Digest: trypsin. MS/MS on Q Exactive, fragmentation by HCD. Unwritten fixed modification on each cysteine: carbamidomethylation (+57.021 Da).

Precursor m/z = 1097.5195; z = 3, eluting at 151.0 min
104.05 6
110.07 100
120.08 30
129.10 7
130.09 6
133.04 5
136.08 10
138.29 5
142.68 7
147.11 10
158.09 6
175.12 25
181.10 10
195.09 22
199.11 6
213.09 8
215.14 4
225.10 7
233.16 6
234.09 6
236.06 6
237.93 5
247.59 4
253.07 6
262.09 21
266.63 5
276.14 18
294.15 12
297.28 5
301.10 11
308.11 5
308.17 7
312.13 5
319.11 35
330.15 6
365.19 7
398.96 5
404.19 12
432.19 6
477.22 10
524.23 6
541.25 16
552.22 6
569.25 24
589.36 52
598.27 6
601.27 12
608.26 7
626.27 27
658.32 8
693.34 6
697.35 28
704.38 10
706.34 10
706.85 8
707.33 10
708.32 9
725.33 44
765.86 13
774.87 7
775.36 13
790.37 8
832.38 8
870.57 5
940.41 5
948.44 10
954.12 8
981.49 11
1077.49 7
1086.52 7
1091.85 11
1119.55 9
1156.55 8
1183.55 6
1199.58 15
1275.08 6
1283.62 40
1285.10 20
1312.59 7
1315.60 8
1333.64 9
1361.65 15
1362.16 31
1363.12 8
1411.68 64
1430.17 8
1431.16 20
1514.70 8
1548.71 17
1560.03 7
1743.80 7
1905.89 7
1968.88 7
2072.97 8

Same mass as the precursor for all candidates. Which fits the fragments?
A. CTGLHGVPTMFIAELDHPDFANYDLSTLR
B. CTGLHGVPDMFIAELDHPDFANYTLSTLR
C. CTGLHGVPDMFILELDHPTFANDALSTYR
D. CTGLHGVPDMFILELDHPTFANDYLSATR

Option A, CTGLHGVPTMFIAELDHPDFANYDLSTLR. Totals of matched b and y ions: 20 for A, 12 for B, 11 for C and 11 for D.

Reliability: almost certain, 99%
Marked peaks:
ion	m/z
immonium M	104.05
immonium H	110.07
immonium F	120.08
a1	133.04
immonium Y	136.08
y1-NH3	158.09
y1	175.12
internal-PT-H2O	181.10
internal-HG	195.09
internal-PT	199.11
internal-PD	213.09
internal-TL	215.14
a2	234.09
b2	262.09
internal-HGV	294.15
b3-H2O	301.10
internal-GLH	308.17
internal-PTM-H2O	312.13
b3	319.11
internal-PTM	330.15
a4	404.19
b4	432.19
internal-PTMF	477.22
a5	541.25
b5	569.25
y5	589.36
a6	598.27
b11++	601.27
b6-H2O	608.26
b6	626.27
b13++	693.34
y12-H2O++	697.35
y6	704.38
y12++	706.34
b7-H2O	707.33
b7	725.33
y13-H2O++	765.86
y13++	774.87
y14++	832.38
y8	981.49
prec-NH3+++	1091.85
b11-H2O	1183.55
y10	1199.58
y22-NH3++	1275.08
y22++	1283.62
b23-H2O++	1285.10
y24++	1361.65
y12	1411.68
y25++	1430.17
b14	1514.70
y13	1548.71
y16	1905.89
y18-NH3	2072.97